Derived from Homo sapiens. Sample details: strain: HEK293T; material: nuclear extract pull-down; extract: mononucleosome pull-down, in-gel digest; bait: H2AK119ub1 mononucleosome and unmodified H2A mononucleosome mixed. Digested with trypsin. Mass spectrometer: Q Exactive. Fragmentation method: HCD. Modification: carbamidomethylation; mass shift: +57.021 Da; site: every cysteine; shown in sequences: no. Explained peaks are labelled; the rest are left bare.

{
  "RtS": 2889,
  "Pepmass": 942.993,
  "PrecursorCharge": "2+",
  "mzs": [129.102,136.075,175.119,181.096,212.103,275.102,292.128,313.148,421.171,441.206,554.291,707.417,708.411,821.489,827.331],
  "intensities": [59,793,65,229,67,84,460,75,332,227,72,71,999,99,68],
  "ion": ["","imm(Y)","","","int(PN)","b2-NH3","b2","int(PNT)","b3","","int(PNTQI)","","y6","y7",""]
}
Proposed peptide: YQEVTNTDLIPNTQIK(+8)
Match confidence: 90%
Modified residues: a heavy SILAC label on K16 | Elemental formula: C76[13C]6H133N19[15N]2O29 | Share of listed intensity explained: 81% | Bonds covered: 4 of 15 | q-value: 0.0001 | Source protein: TATA box-binding protein-associated factor RNA polymerase I subunit B (TAF1B, Q53T94) | Protein positions: 41-56 | Organism: Homo sapiens | Order not shown by the fragments: Y1-Q2, V4-L9, P11-K16